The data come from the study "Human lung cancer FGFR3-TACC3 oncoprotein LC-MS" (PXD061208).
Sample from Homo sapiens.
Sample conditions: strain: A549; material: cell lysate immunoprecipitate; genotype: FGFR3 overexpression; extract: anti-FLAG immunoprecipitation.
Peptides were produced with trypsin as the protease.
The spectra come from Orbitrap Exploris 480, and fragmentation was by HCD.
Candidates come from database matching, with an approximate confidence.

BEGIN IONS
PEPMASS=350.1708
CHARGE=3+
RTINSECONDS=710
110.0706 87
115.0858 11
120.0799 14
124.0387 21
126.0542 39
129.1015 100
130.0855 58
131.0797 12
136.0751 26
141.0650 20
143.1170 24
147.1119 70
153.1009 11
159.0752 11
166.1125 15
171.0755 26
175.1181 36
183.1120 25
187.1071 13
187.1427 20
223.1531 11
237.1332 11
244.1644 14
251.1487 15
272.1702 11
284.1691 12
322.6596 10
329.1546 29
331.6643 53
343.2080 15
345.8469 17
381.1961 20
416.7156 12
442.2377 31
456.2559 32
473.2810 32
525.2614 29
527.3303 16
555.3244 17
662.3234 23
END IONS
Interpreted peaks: 110.0706 = immonium H; 129.1015 = y1-H2O; 130.0855 = y1-NH3; 136.0751 = immonium Y; 147.1119 = y1; 322.6596 = y5-H2O²⁺; 331.6643 = y5²⁺; 381.1961 = y6²⁺; 416.7156 = y7²⁺; 525.2614 = y4; 662.3234 = y5
Shortlist:
- ESAVHSQYK, very strong, 99%
Chemical formula: C45H69N13O16 | Calculated monoisotopic mass: 1047.4985 Da | Mass error: -7.6 ppm | Intensity explained: 47% | Source protein: Ribonucleases P/MRP protein subunit POP1 (POP1, Q99575) | Organism: Homo sapiens | Precursor neutral mass: 1047.491 Da